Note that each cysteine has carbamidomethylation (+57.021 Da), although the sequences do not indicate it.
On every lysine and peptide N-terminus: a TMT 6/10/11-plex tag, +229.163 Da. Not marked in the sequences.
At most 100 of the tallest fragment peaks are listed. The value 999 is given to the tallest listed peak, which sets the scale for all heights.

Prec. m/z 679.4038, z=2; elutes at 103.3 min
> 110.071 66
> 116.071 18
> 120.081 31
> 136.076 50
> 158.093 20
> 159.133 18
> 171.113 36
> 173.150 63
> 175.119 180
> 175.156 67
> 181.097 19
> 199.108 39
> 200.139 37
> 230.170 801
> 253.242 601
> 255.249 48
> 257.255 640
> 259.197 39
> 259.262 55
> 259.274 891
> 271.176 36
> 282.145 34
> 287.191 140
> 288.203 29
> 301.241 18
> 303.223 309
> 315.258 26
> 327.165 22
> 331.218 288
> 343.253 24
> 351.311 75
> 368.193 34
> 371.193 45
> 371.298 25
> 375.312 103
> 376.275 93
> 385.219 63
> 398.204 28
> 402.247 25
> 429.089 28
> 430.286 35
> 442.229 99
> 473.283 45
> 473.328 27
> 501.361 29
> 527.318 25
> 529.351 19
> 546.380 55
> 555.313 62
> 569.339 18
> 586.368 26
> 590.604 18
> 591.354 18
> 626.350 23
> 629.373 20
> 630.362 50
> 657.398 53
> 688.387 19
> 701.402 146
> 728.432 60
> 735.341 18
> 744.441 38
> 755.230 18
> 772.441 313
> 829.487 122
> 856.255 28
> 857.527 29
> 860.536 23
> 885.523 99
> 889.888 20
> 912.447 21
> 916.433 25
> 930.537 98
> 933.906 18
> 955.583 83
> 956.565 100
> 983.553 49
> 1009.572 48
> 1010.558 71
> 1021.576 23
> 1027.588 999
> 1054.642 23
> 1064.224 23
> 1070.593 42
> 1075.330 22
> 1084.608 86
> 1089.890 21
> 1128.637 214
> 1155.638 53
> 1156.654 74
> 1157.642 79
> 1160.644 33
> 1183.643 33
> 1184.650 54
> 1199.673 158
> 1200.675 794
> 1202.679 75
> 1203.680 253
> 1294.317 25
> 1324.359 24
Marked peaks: 175.119 y1, 288.203 y2, 402.247 y3, 473.283 y4, 586.368 y5, 657.398 y6, 829.487 y8, 930.537 y9, 1027.588 y10, 331.218 b1, 630.362 b4, 701.402 b5, 772.441 b6, 885.523 b7, 956.565 b8, 1070.593 b9, 158.093 y1-NH3, 271.176 y2-NH3, 385.219 y3-NH3, 569.339 y5-NH3, 1009.572 y10-H2O, 1010.558 y10-NH3, 303.223 a1, 744.441 a6, 857.527 a7, 371.193 internal PTTA, 442.229 internal PTTAA, 555.313 internal PTTAAL, 230.170 intact tag
Best match: TPTTAALANLR (99%)
Molecular formula: C56[13C]4H105N16[15N]O18 | Calculated monoisotopic mass: 1356.7928 Da | Error: +0.2 ppm | Backbone bonds with an ion: 10 of 10 | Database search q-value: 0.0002 | From protein: Uncharacterized protein (MGAL_10B026829, A0A8B6HMS4) | Observed mass: 1356.793 Da | Residues whose order the peaks leave open: none

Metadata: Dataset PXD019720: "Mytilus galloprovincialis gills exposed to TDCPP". The sample was taken from Mytilus galloprovincialis. Experimental condition: run type: fraction series; material: gills; mixed conditions: control, solvent control (acetone) and TDCPP 10 µg/L at 7 and 28 days; extract: high pH reversed-phase peptide fraction; fraction: fraction 7. Digestion of the proteins employed trypsin. Note that the instrument was LTQ Orbitrap Elite.